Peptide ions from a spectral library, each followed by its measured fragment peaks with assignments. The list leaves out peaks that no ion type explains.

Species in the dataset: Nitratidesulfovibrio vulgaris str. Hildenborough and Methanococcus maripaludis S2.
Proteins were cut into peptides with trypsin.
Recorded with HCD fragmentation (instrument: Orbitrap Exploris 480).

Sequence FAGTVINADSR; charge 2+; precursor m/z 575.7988
{675.346, 1000} "y6"
{932.484, 949} "y9"
{120.081, 928} "imm F"
{774.414, 604} "b8"
{562.261, 542} "y5"
{191.119, 538} "a2"
{262.152, 456} "y2"
{219.114, 346} "b2"
{175.120, 342} "y1"
{1003.520, 321} "y10"
{359.174, 221} "b4-H2O"
{458.243, 161} "b5-H2O"
{240.135, 139} "int GTV-H2O"
{276.135, 136} "b3"
{377.182, 131} "b4"
{914.477, 110} "y9-H2O"
{201.125, 109} "int TV"
{329.183, 80} "int AGTV"
{567.285, 78} "precursor-NH3(2+)"
{159.077, 76} "int GT"
{173.129, 76} "int TV-CO"
{457.738, 74} "y9-H2O(2+)"
{448.217, 67} "y4"
{327.203, 65} "int VIN"
{566.798, 64} "precursor-H2O(2+)"
{493.259, 61} "y10-H2O(2+)"
{245.128, 61} "y2-NH3"
{258.146, 59} "int GTV"
{187.072, 57} "int AD"
{545.233, 56} "y5-NH3"
{228.136, 47} "int IN"
{299.173, 47} "int INA"
{158.093, 43} "y1-NH3"
{230.115, 42} "int AGT"
ID confidence: 99%

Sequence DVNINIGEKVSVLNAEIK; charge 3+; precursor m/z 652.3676
{187.108, 1000} "a2"
{129.102, 646} "y1-H2O"
{871.000, 501} "y16(2+)"
{757.435, 349} "y14(2+)"
{873.505, 303} "y8"
{329.147, 253} "b3"
{215.103, 244} "b2"
{687.406, 159} "y6"
{813.978, 158} "y15(2+)"
{972.568, 152} "y9"
{700.414, 145} "y13(2+)"
{147.113, 144} "y1"
{643.866, 143} "y12(2+)"
{260.197, 122} "y2"
{574.323, 122} "y5"
{1286.733, 105} "y12"
{862.487, 100} "y16-NH3(2+)"
{786.471, 80} "y7"
{342.178, 70} "int NIN"
{130.087, 68} "y1-NH3"
{748.915, 58} "y14-NH3(2+)"
{1100.665, 50} "y10"
{669.352, 48} "b6"
{550.835, 45} "y10(2+)"
{442.227, 42} "b4"
{414.237, 42} "a4"
{102.055, 41} "imm E"
ID confidence: 99%

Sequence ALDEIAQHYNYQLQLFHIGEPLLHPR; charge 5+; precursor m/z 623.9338
{157.134, 1000} "a2"
{918.521, 380} "y8"
{835.484, 357} "y14(2+)"
{185.129, 308} "b2"
{858.789, 248} "y21(3+)"
{522.317, 247} "y4"
{732.457, 243} "y6"
{896.486, 208} "y22(3+)"
{584.835, 199} "y10(2+)"
{409.232, 197} "y3"
{136.076, 187} "imm Y"
{272.173, 184} "y2"
{366.732, 182} "y6(2+)"
{770.432, 181} "y13-NH3(2+)"
{120.081, 168} "imm F"
{778.944, 168} "y13(2+)"
{714.915, 166} "y12(2+)"
{300.156, 162} "b3"
{110.072, 159} "imm H"
{792.428, 146} "y19(3+)"
{358.161, 134} "int LDE"
{101.071, 133} "imm Q"
{175.120, 119} "y1"
{1031.600, 118} "y9"
{429.200, 103} "b4"
{899.514, 100} "y15(2+)"
{658.374, 91} "y11(2+)"
{891.505, 88} "y15-NH3(2+) iso1"
{1168.667, 74} "y10"
{891.005, 69} "y15-NH3(2+)"
{769.940, 62} "y13-H2O(2+)"
{635.406, 57} "y5"
{205.120, 54} "y3(2+)"
ID confidence: 99%